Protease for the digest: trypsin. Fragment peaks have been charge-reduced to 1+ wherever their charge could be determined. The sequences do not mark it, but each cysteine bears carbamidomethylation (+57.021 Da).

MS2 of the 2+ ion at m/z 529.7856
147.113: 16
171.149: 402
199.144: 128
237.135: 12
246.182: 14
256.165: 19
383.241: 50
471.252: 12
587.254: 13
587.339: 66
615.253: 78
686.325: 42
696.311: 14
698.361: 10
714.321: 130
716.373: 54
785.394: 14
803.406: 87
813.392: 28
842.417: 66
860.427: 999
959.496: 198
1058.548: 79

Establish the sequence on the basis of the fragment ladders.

For precursor m/z 529.7856 and charge 2+: neutral mass 1057.557 Da.

y ions, from the C-terminus, starting at water plus a proton (19.018):
y1 147.113: +128.095 = K
y2 246.182: +99.069 = V
y3 383.241: +137.059 = H
y ion 716.373: +333.132 = a gap that may be F + W, or M(+15.99) + W (this step gives no order)
y ion 803.406: +87.033 = S
y ion 860.427: +57.021 = G
y ion 959.496: +99.069 = V
From: last y ion; to: whole peptide (MH+); difference: 99.07 = V

The b series is read from the N-terminus and starts from a proton (1.007):
b2 199.144: +198.137 = possibly V + V
b3 256.165: +57.021 = G
b ion 813.392: +557.227 = residues left unassigned
Remainder from the last b ion to MH+ minus water: 227.16 = a gap that may be K + V (this step gives no order)

The steps fix VVGS<gap 333.132>HVK, where a mass stands for residues that they leave open.

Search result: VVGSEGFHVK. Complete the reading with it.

333.132 Da is EGF, whose residues add up to 333.132.
The peptide's calculated mass is 1057.556 Da.

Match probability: 0.99
Marked peaks:
ion	m/z
y1+	147.11
a2+	171.15
b2+	199.14
int HV	237.14
y2+	246.18
b3+	256.17
y3+	383.24
y6-H2O+	698.36
y6+	716.37
y7-H2O+	785.39
y7+	803.41
b8+	813.39
y8-H2O+	842.42
y8+	860.43
y9+	959.50